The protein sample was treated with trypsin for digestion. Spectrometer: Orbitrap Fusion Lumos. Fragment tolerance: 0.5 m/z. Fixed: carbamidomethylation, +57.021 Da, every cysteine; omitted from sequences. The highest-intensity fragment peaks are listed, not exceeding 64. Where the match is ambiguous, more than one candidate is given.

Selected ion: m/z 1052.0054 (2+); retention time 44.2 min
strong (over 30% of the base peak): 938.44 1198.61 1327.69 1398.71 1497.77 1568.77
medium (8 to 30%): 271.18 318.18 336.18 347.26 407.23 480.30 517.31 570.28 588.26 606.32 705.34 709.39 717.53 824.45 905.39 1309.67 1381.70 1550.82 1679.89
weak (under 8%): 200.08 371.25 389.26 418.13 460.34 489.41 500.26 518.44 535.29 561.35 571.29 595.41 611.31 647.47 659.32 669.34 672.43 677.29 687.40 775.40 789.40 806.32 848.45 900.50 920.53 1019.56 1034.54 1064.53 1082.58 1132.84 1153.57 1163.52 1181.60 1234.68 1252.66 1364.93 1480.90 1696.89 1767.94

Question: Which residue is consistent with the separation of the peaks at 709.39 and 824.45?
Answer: The match is aspartate (D): gap 115.06, residue mass 115.03.

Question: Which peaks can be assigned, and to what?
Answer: 480.30 y4+, 595.41 y5+ +D, 709.39 y6+ +N, 824.45 y7+ +D, 938.44 y8+ +N, 1198.61 y10+ +FL, 1327.69 y11+ +E, 1398.71 y12+ +A, 1497.77 y13+ +V, 1568.77 y14+ +A, 1696.89 y15+ +Q, 1767.94 y16+ +A, 336.18 b3+ +STF, 407.23 b4+ +A, 535.29 b5+ +Q, 606.32 b6+ +A, 705.34 b7+ +V, 905.39 b9+ +AE, 806.32 y7-H2O+, 920.53 y8-H2O+, 1181.60 y10-NH3+, 1309.67 y11-H2O+, 1381.70 y12-NH3+, 1550.82 y14-H2O+, 1679.89 y15-NH3+, 318.18 b3-H2O+, 389.26 b4-H2O+, 517.31 b5-H2O+, 588.26 b6-H2O+, 687.40 b7-H2O+

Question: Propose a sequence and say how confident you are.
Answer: STFAQAVAEFLNDNDYAVK
Reliability: 0.99

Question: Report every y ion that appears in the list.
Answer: y4, y5, y6, y7, y8, y10, y11, y12, y13, y14, y15 and y16.

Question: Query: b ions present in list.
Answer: b3, b4, b5, b6, b7 and b9.